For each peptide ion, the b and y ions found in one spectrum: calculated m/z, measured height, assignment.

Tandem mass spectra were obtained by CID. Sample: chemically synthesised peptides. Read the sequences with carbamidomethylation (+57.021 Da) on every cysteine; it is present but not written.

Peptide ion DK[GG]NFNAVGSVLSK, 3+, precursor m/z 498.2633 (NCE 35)
peak_mz 804.363 abundance 23 label b6+
peak_mz 760.456 abundance 4 label y8+
peak_mz 733.326 abundance 3 label b5+
peak_mz 689.419 abundance 23 label y7+
peak_mz 673.839 abundance 2 label b12++
peak_mz 630.323 abundance 6 label b11++
peak_mz 619.283 abundance 2 label b4+
peak_mz 590.351 abundance 100 label y6+
peak_mz 573.781 abundance 2 label b10++
peak_mz 568.309 abundance 3 label y11++
peak_mz 533.329 abundance 7 label y5+
peak_mz 524.246 abundance 3 label b9++
peak_mz 511.287 abundance 1 label y10++
peak_mz 480.730 abundance 7 label b8++
peak_mz 472.215 abundance 27 label b3+
peak_mz 452.220 abundance 66 label b7++
peak_mz 446.297 abundance 2 label y4+
peak_mz 437.753 abundance 2 label y9++
peak_mz 402.685 abundance 27 label b6++
peak_mz 380.732 abundance 4 label y8++
peak_mz 367.167 abundance 6 label b5++
peak_mz 358.172 abundance 5 label b2+
peak_mz 347.229 abundance 2 label y3+
peak_mz 345.213 abundance 17 label y7++
peak_mz 234.145 abundance 2 label y2+

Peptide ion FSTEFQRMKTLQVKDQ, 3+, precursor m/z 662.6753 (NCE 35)
peak_mz 1155.562 abundance 14 label b9+
peak_mz 1027.467 abundance 16 label b8+
peak_mz 959.552 abundance 8 label y8+
peak_mz 919.975 abundance 81 label y15++
peak_mz 896.426 abundance 19 label b7+
peak_mz 876.459 abundance 100 label y14++
peak_mz 862.961 abundance 68 label b14++
peak_mz 831.457 abundance 51 label y7+
peak_mz 825.935 abundance 43 label y13++
peak_mz 798.914 abundance 32 label b13++
peak_mz 761.414 abundance 54 label y12++
peak_mz 749.380 abundance 16 label b12++
peak_mz 740.325 abundance 14 label b6+
peak_mz 730.409 abundance 22 label y6+
peak_mz 687.880 abundance 8 label y11++
peak_mz 685.350 abundance 19 label b11++
peak_mz 628.808 abundance 43 label b10++
peak_mz 623.850 abundance 16 label y10++
peak_mz 617.325 abundance 24 label y5+
peak_mz 612.266 abundance 73 label b5+
peak_mz 578.284 abundance 70 label b9++
peak_mz 545.800 abundance 11 label y9++
peak_mz 489.267 abundance 24 label y4+
peak_mz 480.280 abundance 3 label y8++
peak_mz 465.198 abundance 5 label b4+
peak_mz 416.232 abundance 11 label y7++
peak_mz 390.198 abundance 24 label y3+
peak_mz 262.103 abundance 11 label y2+
peak_mz 245.137 abundance 3 label y4++
peak_mz 235.108 abundance 5 label b2+

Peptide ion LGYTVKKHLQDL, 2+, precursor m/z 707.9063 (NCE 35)
peak_mz 1081.636 abundance 4 label y9+
peak_mz 1040.625 abundance 14 label b9+
peak_mz 980.589 abundance 7 label y8+
peak_mz 927.541 abundance 3 label b8+
peak_mz 881.520 abundance 21 label y7+
peak_mz 790.482 abundance 12 label b7+
peak_mz 753.425 abundance 15 label y6+
peak_mz 662.387 abundance 4 label b6+
peak_mz 651.364 abundance 35 label y11++
peak_mz 642.359 abundance 100 label b11++
peak_mz 625.330 abundance 17 label y5+
peak_mz 622.854 abundance 12 label y10++
peak_mz 584.846 abundance 21 label b10++
peak_mz 541.322 abundance 8 label y9++
peak_mz 534.292 abundance 4 label b5+
peak_mz 520.816 abundance 3 label b9++
peak_mz 490.798 abundance 3 label y8++
peak_mz 488.271 abundance 5 label y4+
peak_mz 464.274 abundance 13 label b8++
peak_mz 435.224 abundance 3 label b4+
peak_mz 375.187 abundance 3 label y3+
peak_mz 334.176 abundance 2 label b3+

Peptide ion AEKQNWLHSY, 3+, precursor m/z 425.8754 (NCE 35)
peak_mz 705.336 abundance 6 label y5+
peak_mz 602.791 abundance 17 label y9++
peak_mz 571.283 abundance 6 label b5+
peak_mz 547.773 abundance 4 label b9++
peak_mz 538.270 abundance 100 label y8++
peak_mz 519.256 abundance 48 label y4+
peak_mz 504.257 abundance 6 label b8++
peak_mz 457.241 abundance 3 label b4+
peak_mz 410.193 abundance 5 label y6++
peak_mz 406.172 abundance 7 label y3+
peak_mz 379.185 abundance 27 label b6++
peak_mz 353.171 abundance 6 label y5++
peak_mz 286.145 abundance 3 label b5++
peak_mz 269.113 abundance 8 label y2+
peak_mz 201.087 abundance 21 label b2+
peak_mz 182.081 abundance 17 label y1+
peak_mz 165.095 abundance 5 label b3++

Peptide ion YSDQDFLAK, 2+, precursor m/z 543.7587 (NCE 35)
peak_mz 940.405 abundance 11 label b8+
peak_mz 923.447 abundance 38 label y8+
peak_mz 869.368 abundance 9 label b7+
peak_mz 836.415 abundance 100 label y7+
peak_mz 756.284 abundance 6 label b6+
peak_mz 721.388 abundance 19 label y6+
peak_mz 609.215 abundance 10 label b5+
peak_mz 593.329 abundance 25 label y5+
peak_mz 494.188 abundance 9 label b4+
peak_mz 478.302 abundance 21 label y4+
peak_mz 462.227 abundance 3 label y8++
peak_mz 418.711 abundance 6 label y7++
peak_mz 366.130 abundance 5 label b3+
peak_mz 331.234 abundance 12 label y3+
peak_mz 251.103 abundance 29 label b2+
peak_mz 239.655 abundance 7 label y4++
peak_mz 218.150 abundance 15 label y2+

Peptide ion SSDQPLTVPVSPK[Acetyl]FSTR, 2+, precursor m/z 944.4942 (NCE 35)
peak_mz 1470.832 abundance 3 label y13+
peak_mz 1260.695 abundance 5 label y11+
peak_mz 1159.647 abundance 9 label y10+
peak_mz 1111.563 abundance 1 label b11+
peak_mz 1060.579 abundance 100 label y9+
peak_mz 1024.531 abundance 2 label b10+
peak_mz 864.457 abundance 6 label y7+
peak_mz 828.410 abundance 31 label b8+
peak_mz 799.949 abundance 3 label y14++
peak_mz 777.425 abundance 4 label y6+
peak_mz 735.919 abundance 9 label y13++
peak_mz 729.341 abundance 3 label b7+
peak_mz 628.294 abundance 3 label b6+
peak_mz 510.267 abundance 1 label y4+
peak_mz 418.157 abundance 2 label b4+

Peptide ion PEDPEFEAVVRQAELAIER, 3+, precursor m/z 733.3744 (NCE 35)
peak_mz 1051.032 abundance 14 label y18++
peak_mz 986.510 abundance 59 label y17++
peak_mz 929.505 abundance 100 label y8+
peak_mz 880.471 abundance 4 label y15++
peak_mz 815.949 abundance 9 label y14++
peak_mz 742.415 abundance 4 label y13++
peak_mz 715.293 abundance 2 label b6+
peak_mz 677.894 abundance 7 label y12++
peak_mz 642.375 abundance 2 label y11++
peak_mz 601.367 abundance 2 label y5+
peak_mz 592.841 abundance 1 label y10++
peak_mz 568.225 abundance 2 label b5+
peak_mz 543.307 abundance 1 label y9++
peak_mz 342.130 abundance 8 label b3+
peak_mz 227.103 abundance 2 label b2+

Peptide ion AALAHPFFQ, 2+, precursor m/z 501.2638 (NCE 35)
peak_mz 930.483 abundance 3 label y8+
peak_mz 859.446 abundance 61 label y7+
peak_mz 855.451 abundance 100 label b8+
peak_mz 746.362 abundance 46 label y6+
peak_mz 708.383 abundance 35 label b7+
peak_mz 675.325 abundance 17 label y5+
peak_mz 561.314 abundance 5 label b6+
peak_mz 538.266 abundance 47 label y4+
peak_mz 465.745 abundance 20 label y8++
peak_mz 464.262 abundance 58 label b5+
peak_mz 441.213 abundance 31 label y3+
peak_mz 430.227 abundance 65 label y7++
peak_mz 428.229 abundance 12 label b8++
peak_mz 354.695 abundance 18 label b7++
peak_mz 338.166 abundance 1 label y5++
peak_mz 327.203 abundance 14 label b4+
peak_mz 294.145 abundance 26 label y2+
peak_mz 256.166 abundance 14 label b3+
peak_mz 147.076 abundance 14 label y1+
peak_mz 143.081 abundance 2 label b2+

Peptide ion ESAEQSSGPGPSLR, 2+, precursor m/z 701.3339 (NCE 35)
peak_mz 1227.549 abundance 2 label b13+
peak_mz 1114.549 abundance 4 label y11+
peak_mz 985.506 abundance 15 label y10+
peak_mz 930.380 abundance 4 label b10+
peak_mz 857.448 abundance 38 label y9+
peak_mz 776.306 abundance 7 label b8+
peak_mz 770.416 abundance 29 label y8+
peak_mz 719.284 abundance 2 label b7+
peak_mz 683.383 abundance 100 label y7+
peak_mz 636.813 abundance 6 label y13++
peak_mz 632.252 abundance 3 label b6+
peak_mz 626.362 abundance 49 label y6+
peak_mz 593.297 abundance 7 label y12++
peak_mz 545.220 abundance 5 label b5+
peak_mz 529.309 abundance 6 label y5+
peak_mz 493.257 abundance 3 label y10++
peak_mz 472.288 abundance 19 label y4+
peak_mz 429.227 abundance 1 label y9++
peak_mz 417.162 abundance 3 label b4+
peak_mz 375.235 abundance 2 label y3+
peak_mz 342.195 abundance 2 label y7++
peak_mz 288.119 abundance 5 label b3+

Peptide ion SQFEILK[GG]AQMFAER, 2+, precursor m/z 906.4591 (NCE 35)
peak_mz 1637.799 abundance 6 label b13+
peak_mz 1596.820 abundance 3 label y12+
peak_mz 1508.757 abundance 4 label b12+
peak_mz 1449.752 abundance 7 label y11+
peak_mz 1437.719 abundance 10 label b11+
peak_mz 1320.709 abundance 18 label y10+
peak_mz 1290.651 abundance 12 label b10+
peak_mz 1207.625 abundance 47 label y9+
peak_mz 1159.611 abundance 12 label b9+
peak_mz 1094.541 abundance 59 label y8+
peak_mz 1031.552 abundance 15 label b8+
peak_mz 960.515 abundance 26 label b7+
peak_mz 862.943 abundance 2 label y13++
peak_mz 852.403 abundance 100 label y7+
peak_mz 798.914 abundance 19 label y12++
peak_mz 781.366 abundance 47 label y6+
peak_mz 725.380 abundance 3 label y11++
peak_mz 719.363 abundance 6 label b11++
peak_mz 718.377 abundance 15 label b6+
peak_mz 660.858 abundance 5 label y10++
peak_mz 653.308 abundance 37 label y5+
peak_mz 605.293 abundance 16 label b5+
peak_mz 604.316 abundance 3 label y9++
peak_mz 580.309 abundance 1 label b9++
peak_mz 547.774 abundance 2 label y8++
peak_mz 522.267 abundance 31 label y4+
peak_mz 492.209 abundance 10 label b4+
peak_mz 375.199 abundance 14 label y3+
peak_mz 363.166 abundance 5 label b3+
peak_mz 304.162 abundance 4 label y2+

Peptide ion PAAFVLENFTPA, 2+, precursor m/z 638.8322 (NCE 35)
peak_mz 1090.557 abundance 100 label b10+
peak_mz 1037.530 abundance 2 label y9+
peak_mz 989.509 abundance 11 label b9+
peak_mz 890.462 abundance 3 label y8+
peak_mz 842.441 abundance 3 label b8+
peak_mz 791.393 abundance 15 label y7+
peak_mz 728.398 abundance 22 label b7+
peak_mz 678.309 abundance 16 label y6+
peak_mz 599.355 abundance 19 label b6+
peak_mz 549.267 abundance 20 label y5+
peak_mz 486.271 abundance 13 label b5+
peak_mz 387.203 abundance 4 label b4+
peak_mz 288.155 abundance 5 label y3+
peak_mz 240.134 abundance 1 label b3+
peak_mz 187.108 abundance 15 label y2+

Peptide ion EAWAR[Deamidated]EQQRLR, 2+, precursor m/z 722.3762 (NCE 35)
peak_mz 1269.633 abundance 29 label b10+
peak_mz 1243.665 abundance 2 label y9+
peak_mz 1156.549 abundance 11 label b9+
peak_mz 1057.586 abundance 1 label y8+
peak_mz 1000.448 abundance 1 label b8+
peak_mz 986.549 abundance 2 label y7+
peak_mz 829.464 abundance 69 label y6+
peak_mz 744.331 abundance 2 label b6+
peak_mz 657.855 abundance 100 label y10++
peak_mz 635.320 abundance 6 label b10++
peak_mz 622.336 abundance 12 label y9++
peak_mz 615.289 abundance 5 label b5+
peak_mz 578.778 abundance 4 label b9++
peak_mz 572.363 abundance 30 label y4+
peak_mz 529.297 abundance 6 label y8++
peak_mz 493.778 abundance 3 label y7++
peak_mz 458.203 abundance 17 label b4+
peak_mz 444.304 abundance 5 label y3+
peak_mz 415.236 abundance 20 label y6++
peak_mz 387.166 abundance 15 label b3+
peak_mz 350.714 abundance 5 label y5++
peak_mz 288.203 abundance 12 label y2+

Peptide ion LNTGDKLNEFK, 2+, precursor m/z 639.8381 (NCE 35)
peak_mz 1165.585 abundance 2 label y10+
peak_mz 1132.563 abundance 25 label b10+
peak_mz 1051.542 abundance 51 label y9+
peak_mz 985.495 abundance 96 label b9+
peak_mz 950.494 abundance 48 label y8+
peak_mz 893.473 abundance 11 label y7+
peak_mz 856.452 abundance 9 label b8+
peak_mz 778.446 abundance 34 label y6+
peak_mz 742.409 abundance 14 label b7+
peak_mz 650.351 abundance 22 label y5+
peak_mz 629.325 abundance 6 label b6+
peak_mz 583.296 abundance 59 label y10++
peak_mz 566.785 abundance 5 label b10++
peak_mz 537.267 abundance 22 label y4+
peak_mz 526.275 abundance 100 label y9++
peak_mz 501.230 abundance 15 label b5+
peak_mz 493.251 abundance 4 label b9++
peak_mz 475.751 abundance 6 label y8++
peak_mz 447.240 abundance 2 label y7++
peak_mz 423.224 abundance 5 label y3+
peak_mz 389.727 abundance 2 label y6++
peak_mz 386.203 abundance 1 label b4+
peak_mz 329.182 abundance 9 label b3+
peak_mz 294.181 abundance 73 label y2+
peak_mz 228.134 abundance 16 label b2+